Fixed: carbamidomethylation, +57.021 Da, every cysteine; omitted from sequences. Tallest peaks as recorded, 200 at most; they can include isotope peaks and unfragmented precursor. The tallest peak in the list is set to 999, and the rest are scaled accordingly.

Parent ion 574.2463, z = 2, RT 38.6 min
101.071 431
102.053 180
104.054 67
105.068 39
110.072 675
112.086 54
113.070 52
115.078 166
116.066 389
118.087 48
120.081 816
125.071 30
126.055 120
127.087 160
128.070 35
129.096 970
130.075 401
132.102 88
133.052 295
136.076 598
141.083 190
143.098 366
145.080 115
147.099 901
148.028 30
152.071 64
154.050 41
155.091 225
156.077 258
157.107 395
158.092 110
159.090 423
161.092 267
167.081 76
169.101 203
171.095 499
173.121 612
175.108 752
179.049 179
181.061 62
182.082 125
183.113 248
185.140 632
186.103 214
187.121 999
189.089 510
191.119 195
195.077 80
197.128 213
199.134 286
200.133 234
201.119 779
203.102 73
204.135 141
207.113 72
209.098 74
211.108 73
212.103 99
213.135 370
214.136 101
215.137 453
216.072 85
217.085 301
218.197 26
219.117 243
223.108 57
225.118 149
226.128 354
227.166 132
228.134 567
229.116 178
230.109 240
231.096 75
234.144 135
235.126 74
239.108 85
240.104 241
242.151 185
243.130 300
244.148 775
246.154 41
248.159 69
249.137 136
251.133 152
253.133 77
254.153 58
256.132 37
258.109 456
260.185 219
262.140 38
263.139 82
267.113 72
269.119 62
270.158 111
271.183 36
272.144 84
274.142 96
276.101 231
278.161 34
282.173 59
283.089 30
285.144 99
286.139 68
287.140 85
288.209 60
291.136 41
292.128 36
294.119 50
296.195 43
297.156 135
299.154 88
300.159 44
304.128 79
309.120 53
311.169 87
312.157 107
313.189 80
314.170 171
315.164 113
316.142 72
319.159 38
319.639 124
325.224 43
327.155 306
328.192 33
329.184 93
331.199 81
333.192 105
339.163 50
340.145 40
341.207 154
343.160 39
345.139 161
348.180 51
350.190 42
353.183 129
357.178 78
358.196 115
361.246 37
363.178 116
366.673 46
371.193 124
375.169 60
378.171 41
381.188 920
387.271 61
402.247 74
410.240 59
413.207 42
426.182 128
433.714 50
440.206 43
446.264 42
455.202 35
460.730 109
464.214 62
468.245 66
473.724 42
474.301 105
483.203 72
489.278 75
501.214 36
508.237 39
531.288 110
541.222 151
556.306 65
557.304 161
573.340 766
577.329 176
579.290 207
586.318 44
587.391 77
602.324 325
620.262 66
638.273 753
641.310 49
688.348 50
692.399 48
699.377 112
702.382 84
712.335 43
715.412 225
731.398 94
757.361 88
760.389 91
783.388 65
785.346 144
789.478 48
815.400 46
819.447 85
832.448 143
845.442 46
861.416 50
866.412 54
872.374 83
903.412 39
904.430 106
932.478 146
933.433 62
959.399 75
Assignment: STSSFPCPAGH 99%
Modifications: only the fixed ones | Calculated mass: 1146.4764 Da | Share of listed intensity explained: 16% | Backbone bonds with an ion: 7 of 10 | Protein: Galectin-3-binding protein (LGALS3BP, Q08380) | Residues: 555-565 | Taxon: Homo sapiens | Precursor neutral mass: 1146.478 Da | Peptide ends: one end was not made by the enzyme | Residues whose order the peaks leave open: S1-T2, P8-G10
Peak assignments: 110.072 is imm(H); 120.081 is imm(F); 156.077 is y1; 161.092 is a2; 189.089 is b2; 258.109 is b3-H2O; 319.639 is y6 2+; 345.139 is b4-H2O; 363.178 is y4-H2O; 381.188 is y4; 541.222 is y5; 638.273 is y6; 785.346 is y7; 872.374 is y8; 959.399 is y9

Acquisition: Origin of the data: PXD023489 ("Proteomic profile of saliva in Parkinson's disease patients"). Organism: Homo sapiens. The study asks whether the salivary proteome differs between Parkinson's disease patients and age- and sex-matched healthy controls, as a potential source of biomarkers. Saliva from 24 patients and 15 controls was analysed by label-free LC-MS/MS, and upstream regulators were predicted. Conditions of this sample: material: saliva. Enzyme: trypsin. Spectrometer: Q Exactive.